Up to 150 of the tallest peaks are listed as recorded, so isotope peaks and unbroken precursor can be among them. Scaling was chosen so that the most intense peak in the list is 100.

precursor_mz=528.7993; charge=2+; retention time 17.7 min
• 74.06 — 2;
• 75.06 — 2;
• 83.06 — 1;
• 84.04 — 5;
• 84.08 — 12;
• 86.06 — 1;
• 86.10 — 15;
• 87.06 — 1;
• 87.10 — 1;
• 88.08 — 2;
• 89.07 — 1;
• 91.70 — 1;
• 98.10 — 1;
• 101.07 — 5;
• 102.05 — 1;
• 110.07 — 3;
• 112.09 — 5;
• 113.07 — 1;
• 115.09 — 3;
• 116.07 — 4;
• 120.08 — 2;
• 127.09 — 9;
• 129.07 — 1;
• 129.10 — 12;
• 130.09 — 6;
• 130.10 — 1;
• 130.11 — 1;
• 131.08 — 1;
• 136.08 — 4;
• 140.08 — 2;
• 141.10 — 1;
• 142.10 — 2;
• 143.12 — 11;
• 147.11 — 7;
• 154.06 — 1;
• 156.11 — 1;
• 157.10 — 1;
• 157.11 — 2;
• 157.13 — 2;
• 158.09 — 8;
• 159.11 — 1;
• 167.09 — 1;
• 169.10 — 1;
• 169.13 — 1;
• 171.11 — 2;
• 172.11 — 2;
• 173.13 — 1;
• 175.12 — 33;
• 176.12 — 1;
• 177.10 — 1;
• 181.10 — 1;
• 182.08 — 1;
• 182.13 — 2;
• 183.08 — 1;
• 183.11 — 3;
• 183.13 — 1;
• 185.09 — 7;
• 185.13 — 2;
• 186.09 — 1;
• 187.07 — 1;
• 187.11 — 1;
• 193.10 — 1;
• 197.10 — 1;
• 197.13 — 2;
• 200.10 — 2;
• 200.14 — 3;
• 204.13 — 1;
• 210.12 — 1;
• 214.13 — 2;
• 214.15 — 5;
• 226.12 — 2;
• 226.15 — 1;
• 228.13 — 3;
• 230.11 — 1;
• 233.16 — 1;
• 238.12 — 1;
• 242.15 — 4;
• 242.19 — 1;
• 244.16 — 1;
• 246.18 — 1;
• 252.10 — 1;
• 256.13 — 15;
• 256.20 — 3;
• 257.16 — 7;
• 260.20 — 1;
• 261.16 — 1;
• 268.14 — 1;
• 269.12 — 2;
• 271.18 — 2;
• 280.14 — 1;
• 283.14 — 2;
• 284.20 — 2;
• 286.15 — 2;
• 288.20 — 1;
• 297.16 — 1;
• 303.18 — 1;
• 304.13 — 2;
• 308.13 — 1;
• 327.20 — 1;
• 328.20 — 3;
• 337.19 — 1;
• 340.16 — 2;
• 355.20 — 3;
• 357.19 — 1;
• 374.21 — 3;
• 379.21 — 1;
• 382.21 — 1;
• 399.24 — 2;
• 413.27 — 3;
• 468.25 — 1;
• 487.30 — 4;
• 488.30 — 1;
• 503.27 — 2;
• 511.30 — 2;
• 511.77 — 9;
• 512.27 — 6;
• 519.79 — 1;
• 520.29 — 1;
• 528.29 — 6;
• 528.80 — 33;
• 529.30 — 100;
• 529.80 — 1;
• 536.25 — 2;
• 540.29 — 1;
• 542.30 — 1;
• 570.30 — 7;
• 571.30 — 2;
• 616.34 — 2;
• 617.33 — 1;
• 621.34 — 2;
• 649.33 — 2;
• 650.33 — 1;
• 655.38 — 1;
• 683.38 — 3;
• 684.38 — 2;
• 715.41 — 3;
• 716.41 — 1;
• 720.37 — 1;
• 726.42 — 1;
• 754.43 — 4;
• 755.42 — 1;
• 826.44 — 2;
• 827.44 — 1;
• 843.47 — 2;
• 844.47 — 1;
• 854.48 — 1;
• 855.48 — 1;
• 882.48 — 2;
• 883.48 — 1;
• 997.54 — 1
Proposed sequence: [Carbamidomethyl]-RQVEIAQR
Probability: 0.80
Close rivals: something unlisted (prob. 0.20)
Measured neutral mass: 1055.584 Da
Ions assigned: [(175.12, "y1"), (528.80, "p++"), (86.10, "L/I immonium"), (158.09, "y1-NH3"), (570.30, "b4"), (101.07, "Q immonium"), (84.04, "E-H2O immonium"), (112.09, "R-NH3 immonium"), (487.30, "y4"), (754.43, "b6"), (683.38, "b5"), (715.41, "y6"), (413.27, "a3"), (374.21, "y3"), (286.15, "y2-NH3"), (616.34, "y5"), (843.47, "y7"), (571.30, "b4 iso1"), (157.11, "y1-H2O"), (214.13, "b1"), (882.48, "b7"), (684.38, "b5 iso1"), (826.44, "y7-NH3"), (357.19, "y3-NH3"), (755.42, "b6 iso1"), (854.48, "a7"), (716.41, "y6 iso1"), (726.42, "a6"), (542.30, "a4"), (520.29, "p-NH3++"), (303.18, "y2"), (883.48, "b7 iso1"), (488.30, "y4 iso1"), (827.44, "y7-NH3 iso1"), (519.79, "p-H2O++"), (855.48, "a7 iso1"), (844.47, "y7 iso1"), (102.05, "E immonium"), (176.12, "y1 iso1"), (87.10, "L/I immonium iso1")]

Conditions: Cleavage enzyme: trypsin. Fragmentation: HCD.